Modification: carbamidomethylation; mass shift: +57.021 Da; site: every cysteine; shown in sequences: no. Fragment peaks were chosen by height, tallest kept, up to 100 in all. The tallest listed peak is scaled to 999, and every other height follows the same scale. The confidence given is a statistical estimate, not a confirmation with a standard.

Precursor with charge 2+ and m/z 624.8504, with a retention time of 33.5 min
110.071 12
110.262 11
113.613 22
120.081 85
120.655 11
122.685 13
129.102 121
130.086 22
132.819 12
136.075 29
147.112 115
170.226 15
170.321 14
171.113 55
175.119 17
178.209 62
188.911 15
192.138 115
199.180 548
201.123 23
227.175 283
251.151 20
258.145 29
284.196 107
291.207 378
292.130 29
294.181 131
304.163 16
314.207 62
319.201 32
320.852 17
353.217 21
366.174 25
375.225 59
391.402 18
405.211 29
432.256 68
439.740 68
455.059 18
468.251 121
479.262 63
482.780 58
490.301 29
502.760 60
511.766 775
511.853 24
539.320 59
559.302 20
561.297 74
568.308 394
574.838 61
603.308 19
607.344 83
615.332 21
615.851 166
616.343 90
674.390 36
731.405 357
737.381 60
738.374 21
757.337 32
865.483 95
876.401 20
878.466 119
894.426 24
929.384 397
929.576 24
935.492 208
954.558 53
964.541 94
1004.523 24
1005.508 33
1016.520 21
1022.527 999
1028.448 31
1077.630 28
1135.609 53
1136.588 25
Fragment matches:
147.11	y1+ +K
432.26	y3+ +RE
561.30	y4+ +E
731.41	y6+ +GL
878.47	y7+ +F
439.74	y7++
935.49	y8+ +G
468.25	y8++
1022.53	y9+ +S
511.77	y9++
1135.61	y10+ +L
568.31	y10++
227.18	b2+ +LL
314.21	b3+ +S
129.10	y1-H2O+
130.09	y1-NH3+
258.15	y2-H2O+
1004.52	y9-H2O+
502.76	y9-H2O++
559.30	y10-H2O++
353.22	b4-H2O+
199.18	a2+
615.85	precursor-H2O++
616.34	precursor-NH3++
171.11	internal GL
201.12	internal LS
292.13	internal SGF
405.21	internal LSGF
120.08	imm F
Top candidate: LLSGFGLEREK (99%)
Mass error: -0.9 ppm; Intensity explained: 66%; Backbone bonds with an ion: 8 of 10; Precursor neutral mass: 1247.686 Da; Order not fixed by the main ion series: G6-L7, R9-E10

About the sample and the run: Sample conditions: run type: standard; material: synthetic tryptic peptide pool. The spectra come from Orbitrap Fusion ETD, and fragmentation was by HCD. Material: synthetic peptides.